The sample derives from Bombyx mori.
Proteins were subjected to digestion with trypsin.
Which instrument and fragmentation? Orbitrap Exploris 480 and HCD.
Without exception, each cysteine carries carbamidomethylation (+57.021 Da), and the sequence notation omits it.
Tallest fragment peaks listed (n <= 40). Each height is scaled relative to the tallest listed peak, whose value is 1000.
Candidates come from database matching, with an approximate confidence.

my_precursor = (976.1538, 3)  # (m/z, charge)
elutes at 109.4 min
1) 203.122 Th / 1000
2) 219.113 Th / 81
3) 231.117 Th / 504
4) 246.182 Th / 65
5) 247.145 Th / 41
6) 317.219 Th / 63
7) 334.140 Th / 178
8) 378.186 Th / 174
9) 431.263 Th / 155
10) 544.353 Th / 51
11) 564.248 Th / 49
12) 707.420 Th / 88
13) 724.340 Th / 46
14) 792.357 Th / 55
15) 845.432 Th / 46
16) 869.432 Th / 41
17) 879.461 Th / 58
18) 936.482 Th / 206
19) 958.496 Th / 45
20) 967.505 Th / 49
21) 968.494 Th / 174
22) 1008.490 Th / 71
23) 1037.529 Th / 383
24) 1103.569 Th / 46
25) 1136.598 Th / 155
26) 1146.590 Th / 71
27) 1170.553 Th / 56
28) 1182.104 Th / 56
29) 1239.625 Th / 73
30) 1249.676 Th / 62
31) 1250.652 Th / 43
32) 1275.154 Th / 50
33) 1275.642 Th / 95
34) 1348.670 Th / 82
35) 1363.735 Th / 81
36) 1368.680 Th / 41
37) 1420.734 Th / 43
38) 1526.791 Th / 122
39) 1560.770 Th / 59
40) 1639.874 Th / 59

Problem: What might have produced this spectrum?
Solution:
#1 MVFADASSINNHLYNLVTGGDYINAVK (confidence 99%)

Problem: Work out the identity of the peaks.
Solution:
a2	203.122
FA internal	219.113
b2	231.117
y2	246.182
VF internal	247.145
y3	317.219
FAD internal	334.140
b3	378.186
y4	431.263
y5	544.353
b5	564.248
y8	879.461
y9	936.482
y10	1037.529
y11	1136.598
y21^2	1146.590
y22^2	1182.104
y23^2	1239.625
y12	1249.676
y25^2	1348.670
y13	1363.735
y14	1526.791
y15	1639.874